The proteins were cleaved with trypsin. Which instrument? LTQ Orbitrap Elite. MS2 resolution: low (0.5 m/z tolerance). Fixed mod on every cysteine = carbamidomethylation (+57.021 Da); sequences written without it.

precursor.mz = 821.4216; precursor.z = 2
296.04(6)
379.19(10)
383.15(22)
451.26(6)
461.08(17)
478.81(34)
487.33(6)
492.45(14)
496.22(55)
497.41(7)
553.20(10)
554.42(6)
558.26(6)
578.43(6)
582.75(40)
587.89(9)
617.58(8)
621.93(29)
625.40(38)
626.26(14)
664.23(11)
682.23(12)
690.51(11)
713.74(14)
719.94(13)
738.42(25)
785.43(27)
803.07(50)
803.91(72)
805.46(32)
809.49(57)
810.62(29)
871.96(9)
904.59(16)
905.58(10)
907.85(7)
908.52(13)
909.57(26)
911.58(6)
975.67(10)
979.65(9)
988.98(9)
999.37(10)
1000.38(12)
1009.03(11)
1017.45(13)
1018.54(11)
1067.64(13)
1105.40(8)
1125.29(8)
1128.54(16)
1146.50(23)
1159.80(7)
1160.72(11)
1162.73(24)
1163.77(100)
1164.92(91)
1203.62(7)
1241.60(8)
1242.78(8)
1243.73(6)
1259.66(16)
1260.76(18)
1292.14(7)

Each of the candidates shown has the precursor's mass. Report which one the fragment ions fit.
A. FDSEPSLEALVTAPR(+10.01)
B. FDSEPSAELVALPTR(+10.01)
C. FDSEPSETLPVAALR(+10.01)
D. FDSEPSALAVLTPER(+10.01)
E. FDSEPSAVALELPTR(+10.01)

Candidate E, FDSEPSAVALELPTR(+10.01).

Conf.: confident
Annotated peaks: y3 (383.15), a4 (451.26), b4-H2O (461.08), y4 (496.22), y4 iso1 (497.41), b5-H2O (558.26), y11²⁺ (582.75), y5 (625.40), y5 iso1 (626.26), y13²⁺ (690.51), y6 (738.42), y7 (809.49), y7 iso1 (810.62), b9 (904.59), b9 iso1 (905.58), y8 (908.52), y9 (979.65), b10-H2O (999.37), b10 (1017.45), b11-H2O (1128.54), b11 (1146.50), y11 (1163.77), y11 iso1 (1164.92), b12-H2O (1241.60), b12-H2O iso1 (1242.78), b12 (1259.66)